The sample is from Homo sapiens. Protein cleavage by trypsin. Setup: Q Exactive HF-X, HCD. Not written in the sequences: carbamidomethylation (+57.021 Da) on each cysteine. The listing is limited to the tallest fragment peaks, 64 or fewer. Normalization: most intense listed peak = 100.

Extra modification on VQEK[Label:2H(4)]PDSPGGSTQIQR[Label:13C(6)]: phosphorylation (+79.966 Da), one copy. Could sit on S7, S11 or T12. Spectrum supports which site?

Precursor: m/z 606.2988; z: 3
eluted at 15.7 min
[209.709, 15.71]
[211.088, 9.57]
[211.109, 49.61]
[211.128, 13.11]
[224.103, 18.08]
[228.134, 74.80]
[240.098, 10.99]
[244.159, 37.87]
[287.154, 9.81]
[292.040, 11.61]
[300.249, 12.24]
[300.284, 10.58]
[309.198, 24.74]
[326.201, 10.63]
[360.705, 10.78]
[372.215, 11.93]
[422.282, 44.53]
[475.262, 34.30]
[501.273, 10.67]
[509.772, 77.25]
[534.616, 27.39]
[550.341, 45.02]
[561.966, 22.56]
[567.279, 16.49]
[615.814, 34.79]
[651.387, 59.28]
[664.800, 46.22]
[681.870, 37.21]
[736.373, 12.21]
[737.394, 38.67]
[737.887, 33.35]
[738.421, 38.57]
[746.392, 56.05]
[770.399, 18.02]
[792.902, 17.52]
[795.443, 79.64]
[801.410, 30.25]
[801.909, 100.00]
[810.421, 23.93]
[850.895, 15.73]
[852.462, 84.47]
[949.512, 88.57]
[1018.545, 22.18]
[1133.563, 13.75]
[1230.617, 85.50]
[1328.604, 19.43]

On the basis of y7 at 795.443, y8 at 852.462 and y9 at 949.512, the site that fits is S7, not S11. A modification at S7 accounts for y7 at 795.443, y8 at 852.462 and y9 at 949.512, whereas one at T12 does not. site: S7 | peptide: VQEK[Label:2H(4)]PDS[Phospho]PGGSTQIQR[Label:13C(6)].

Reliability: 99%
Labelled peaks: 211.109 [b2-17]; 228.134 [b2]; 309.198 [y2]; 326.201 [y5^2+]; 360.705 [y6-18^2+]; 422.282 [y3]; 475.262 [y9^2+]; 509.772 [y10-98^2+]; 550.341 [y4]; 615.814 [y12-98^2+]; 651.387 [y5]; 664.800 [y12^2+]; 681.870 [y13-98^2+]; 738.421 [y6]; 746.392 [y14-98^2+]; 770.399 [b7-98]; 795.443 [y7]; 810.421 [y15-98^2+]; 850.895 [y15-17^2+]; 852.462 [y8]; 949.512 [y9]; 1018.545 [y10-98]; 1133.563 [y11-98]; 1230.617 [y12-98]; 1328.604 [y12]